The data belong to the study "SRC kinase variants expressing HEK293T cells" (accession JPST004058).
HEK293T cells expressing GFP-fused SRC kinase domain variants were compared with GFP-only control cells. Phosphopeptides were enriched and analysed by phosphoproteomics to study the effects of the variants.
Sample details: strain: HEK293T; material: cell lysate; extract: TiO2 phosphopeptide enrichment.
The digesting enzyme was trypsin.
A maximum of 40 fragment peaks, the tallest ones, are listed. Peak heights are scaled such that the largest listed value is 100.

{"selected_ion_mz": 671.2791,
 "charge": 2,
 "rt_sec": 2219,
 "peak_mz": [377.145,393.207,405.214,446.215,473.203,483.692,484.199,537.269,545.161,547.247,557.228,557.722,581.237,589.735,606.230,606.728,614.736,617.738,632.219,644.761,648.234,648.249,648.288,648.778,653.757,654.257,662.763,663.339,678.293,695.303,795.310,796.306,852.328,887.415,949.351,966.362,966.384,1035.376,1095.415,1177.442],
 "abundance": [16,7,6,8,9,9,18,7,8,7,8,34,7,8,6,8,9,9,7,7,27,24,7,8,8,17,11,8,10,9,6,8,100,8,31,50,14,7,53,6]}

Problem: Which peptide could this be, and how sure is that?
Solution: LDFNGFY(+79.97)TER [99%]

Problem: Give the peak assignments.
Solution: internal-DFN = 377.145 | y3 = 405.214 | b4-17 = 473.203 | y7^2 = 483.692 | b5 = 547.247 | y8^2 = 557.228 | y9-17^2 = 606.230 | y9-17^2 M+1 = 606.728 | y9^2 = 614.736 | y4 = 648.234 | p-17^2 = 662.763 | y5 = 795.310 | y6 = 852.328 | y7-17 = 949.351 | y7 = 966.362 | y8-18 = 1095.415

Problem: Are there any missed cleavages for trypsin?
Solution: No.

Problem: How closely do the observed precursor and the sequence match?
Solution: We calculate m/z 671.2792, so the error is -0.1 ppm.

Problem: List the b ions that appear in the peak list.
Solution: b5.